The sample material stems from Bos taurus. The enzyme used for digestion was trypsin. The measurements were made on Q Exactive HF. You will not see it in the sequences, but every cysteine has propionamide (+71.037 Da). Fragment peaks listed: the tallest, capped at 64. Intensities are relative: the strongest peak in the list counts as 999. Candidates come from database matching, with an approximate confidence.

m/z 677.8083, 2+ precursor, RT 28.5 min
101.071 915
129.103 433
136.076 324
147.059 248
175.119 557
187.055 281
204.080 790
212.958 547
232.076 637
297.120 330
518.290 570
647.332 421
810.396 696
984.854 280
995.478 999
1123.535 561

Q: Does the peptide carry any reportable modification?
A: Negative.

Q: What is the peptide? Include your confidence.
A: GCQGQYETIER
Confidence: secure
Lower-ranked matches: none close

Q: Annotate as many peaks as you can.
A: 995.478 [y8], 101.071 [imm Q], 204.080 [a2], 810.396 [y6], 232.076 [b2], 518.290 [y4], 1123.535 [y9], 175.119 [y1], 647.332 [y5], 136.076 [imm Y]

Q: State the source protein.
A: TBC1 domain family member 10A (TBC1D10A, F1MB46), residues 357 to 367.